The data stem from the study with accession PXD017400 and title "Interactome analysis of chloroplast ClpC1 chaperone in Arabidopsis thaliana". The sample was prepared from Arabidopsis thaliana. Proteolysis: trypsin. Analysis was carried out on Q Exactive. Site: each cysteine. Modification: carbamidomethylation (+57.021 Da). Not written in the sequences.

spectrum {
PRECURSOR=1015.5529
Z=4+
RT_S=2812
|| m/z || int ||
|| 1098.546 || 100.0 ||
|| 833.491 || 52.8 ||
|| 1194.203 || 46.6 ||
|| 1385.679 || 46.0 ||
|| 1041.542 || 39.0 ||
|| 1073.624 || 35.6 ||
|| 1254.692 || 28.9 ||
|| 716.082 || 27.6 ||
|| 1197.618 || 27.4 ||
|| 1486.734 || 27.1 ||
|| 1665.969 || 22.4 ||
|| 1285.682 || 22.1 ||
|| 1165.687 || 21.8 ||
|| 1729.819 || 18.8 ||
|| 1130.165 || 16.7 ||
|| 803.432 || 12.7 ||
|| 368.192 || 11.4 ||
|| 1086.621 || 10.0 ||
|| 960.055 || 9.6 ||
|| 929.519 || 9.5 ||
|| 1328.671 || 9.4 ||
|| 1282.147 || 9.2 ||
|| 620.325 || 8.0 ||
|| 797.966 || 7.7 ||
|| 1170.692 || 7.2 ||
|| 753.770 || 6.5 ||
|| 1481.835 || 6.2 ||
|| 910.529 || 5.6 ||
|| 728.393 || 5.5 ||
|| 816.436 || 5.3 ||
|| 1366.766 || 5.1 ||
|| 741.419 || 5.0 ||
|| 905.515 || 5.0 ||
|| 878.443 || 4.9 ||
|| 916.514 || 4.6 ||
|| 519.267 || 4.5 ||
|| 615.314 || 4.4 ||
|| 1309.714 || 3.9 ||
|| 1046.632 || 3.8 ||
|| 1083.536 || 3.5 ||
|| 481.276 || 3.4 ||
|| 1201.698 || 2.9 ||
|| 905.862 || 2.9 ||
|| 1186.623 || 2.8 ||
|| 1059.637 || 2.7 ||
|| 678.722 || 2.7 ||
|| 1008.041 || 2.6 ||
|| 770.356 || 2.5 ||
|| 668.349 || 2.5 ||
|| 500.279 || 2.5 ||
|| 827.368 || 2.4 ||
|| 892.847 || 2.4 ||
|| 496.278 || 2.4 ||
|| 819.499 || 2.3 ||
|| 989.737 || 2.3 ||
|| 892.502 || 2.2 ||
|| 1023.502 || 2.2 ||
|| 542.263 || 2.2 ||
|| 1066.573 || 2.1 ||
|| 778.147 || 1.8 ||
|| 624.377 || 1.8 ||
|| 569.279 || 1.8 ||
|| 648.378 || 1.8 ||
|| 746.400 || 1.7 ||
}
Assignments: int(PGVN) at 368.192 | int(PGVNI) at 481.276 | int(PDVIA) at 496.278 | y4 at 500.279 | b5 at 519.267 | y5 at 615.314 | b6 at 620.325 | b21^3 at 716.082 | y6 at 728.393 | b14^2 at 741.419 | b22^3 at 753.770 | b15^2 at 797.966 | b8 at 816.436 | b16^2 at 833.491 | b18^2 at 910.529 | b9 at 929.519 | b19^2 at 960.055 | y9-H2O at 1023.502 | y9 at 1041.542 | b21^2 at 1073.624 | y10 at 1098.546 | b22^2 at 1130.165 | b23^2 at 1165.687 | b11 at 1170.692 | b24^2 at 1194.203 | y11 at 1197.618 | y12 at 1328.671 | y13 at 1385.679 | b14 at 1481.835 | y14 at 1486.734 | b16 at 1665.969 | y16 at 1729.819
Plausible peptides:
1. GPNHLTPVILKPDVIAPGVNILAGWTGMVGPTDLDIDPR (99%)
Precursor error: +4.0 ppm | Explained intensity: 79%